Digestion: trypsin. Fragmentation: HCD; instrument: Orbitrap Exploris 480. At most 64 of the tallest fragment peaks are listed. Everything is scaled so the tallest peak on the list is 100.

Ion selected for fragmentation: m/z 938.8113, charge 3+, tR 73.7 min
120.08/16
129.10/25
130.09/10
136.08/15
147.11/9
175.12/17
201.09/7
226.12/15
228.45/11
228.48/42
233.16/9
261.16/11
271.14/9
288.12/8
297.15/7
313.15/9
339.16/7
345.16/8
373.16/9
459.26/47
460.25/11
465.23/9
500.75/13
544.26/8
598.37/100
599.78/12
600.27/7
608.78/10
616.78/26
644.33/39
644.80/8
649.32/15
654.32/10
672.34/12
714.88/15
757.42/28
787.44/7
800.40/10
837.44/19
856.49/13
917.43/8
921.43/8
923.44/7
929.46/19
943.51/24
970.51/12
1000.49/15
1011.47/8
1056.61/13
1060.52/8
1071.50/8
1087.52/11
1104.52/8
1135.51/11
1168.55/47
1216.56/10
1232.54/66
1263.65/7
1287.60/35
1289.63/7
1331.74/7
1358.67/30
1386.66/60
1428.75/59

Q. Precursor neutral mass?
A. A neutral mass of 2813.412 Da follows from (m/z − 1.00728) × 3.

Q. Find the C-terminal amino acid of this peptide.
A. Lysine, i.e. K.

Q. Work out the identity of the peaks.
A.
147.11  y1+ +K
459.26  y4+ +PQS
644.33  y6+ +GQ
757.42  y7+ +L
856.49  y8+ +V
943.51  y9+ +S
1056.61  y10+ +L
1428.75  y14+
714.88  y14++
672.34  b6+
800.40  b7+ +Q
929.46  b8+ +E
465.23  b8++
1000.49  b9+ +A
500.75  b9++
1087.52  b10+ +S
544.26  b10++
1216.56  b11+ +E
608.78  b11++
1287.60  b12+ +A
1386.66  b13+ +V
129.10  y1-H2O+
130.09  y1-NH3+
599.78  b11-H2O++
600.27  b11-NH3++
1358.67  a13+
201.09  int. AE
226.12  int. QP
288.12  int. EAS
313.15  int. PQS
373.16  int. PSGM

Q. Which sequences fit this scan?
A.
- IRAEAMQEASEAVPSGMLSVLGQPQSK: 99%

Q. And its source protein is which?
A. Malonyl-CoA-acyl carrier protein transacylase, mitochondrial (MCAT, Q8IVS2), residues 177 to 203.

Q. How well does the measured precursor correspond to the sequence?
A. Error +2.5 ppm vs. calculated m/z 938.8090.

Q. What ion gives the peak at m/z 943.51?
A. You are looking at y9+ at m/z 943.51, which corresponds to the last 9 residues (SVLGQPQSK), charge 1+.